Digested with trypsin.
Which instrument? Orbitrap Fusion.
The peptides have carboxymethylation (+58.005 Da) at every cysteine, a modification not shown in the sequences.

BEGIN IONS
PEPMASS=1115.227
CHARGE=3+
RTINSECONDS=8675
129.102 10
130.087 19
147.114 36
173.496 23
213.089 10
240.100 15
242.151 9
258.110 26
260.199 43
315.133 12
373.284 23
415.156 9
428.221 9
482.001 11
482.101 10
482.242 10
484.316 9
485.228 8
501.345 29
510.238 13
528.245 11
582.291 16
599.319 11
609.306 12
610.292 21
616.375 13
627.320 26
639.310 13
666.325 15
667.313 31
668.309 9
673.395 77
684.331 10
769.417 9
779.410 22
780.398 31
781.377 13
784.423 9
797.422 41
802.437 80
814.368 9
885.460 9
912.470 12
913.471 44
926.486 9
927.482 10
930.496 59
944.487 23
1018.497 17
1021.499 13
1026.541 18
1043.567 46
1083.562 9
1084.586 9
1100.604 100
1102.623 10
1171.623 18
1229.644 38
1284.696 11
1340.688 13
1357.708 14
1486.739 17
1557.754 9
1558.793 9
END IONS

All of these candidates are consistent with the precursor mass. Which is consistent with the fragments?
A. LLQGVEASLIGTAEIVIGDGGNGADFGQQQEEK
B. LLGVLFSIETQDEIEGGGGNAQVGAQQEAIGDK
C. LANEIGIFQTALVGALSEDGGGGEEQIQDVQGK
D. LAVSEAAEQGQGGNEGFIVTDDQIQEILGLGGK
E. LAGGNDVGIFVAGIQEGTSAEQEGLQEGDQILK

E, i.e. LAGGNDVGIFVAGIQEGTSAEQEGLQEGDQILK. Count the b and y ions that match: 1 for A, 1 for B, 2 for C, 1 for D and 21 for E.

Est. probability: 0.99
Explained peaks:
129.102: y_1-18
130.087: y_1-17
147.114: y_1
240.100: internal QE-18
242.151: b_3
258.110: internal QE
260.199: y_2
315.133: internal QEG
373.284: y_3
484.316: y_4-17
501.345: y_4
510.238: b_6-18
528.245: b_6
599.319: a_7
609.306: b_7-18
610.292: b_7-17
616.375: y_5
627.320: b_7
666.325: b_8-18
667.313: b_8-17
673.395: y_6
684.331: b_8
779.410: b_9-18
780.398: b_9-17
784.423: y_7-18
797.422: b_9
802.437: y_7
913.471: y_8-17
926.486: b_10-18
927.482: b_10-18 isotope
930.496: y_8
944.487: b_10
1021.499: y_19-18^2
1026.541: b_11-17
1043.567: b_11
1083.562: y_10-17
1100.604: y_10
1171.623: b_13
1229.644: y_11
1284.696: b_14
1340.688: y_12-17
1357.708: y_12
1486.739: y_13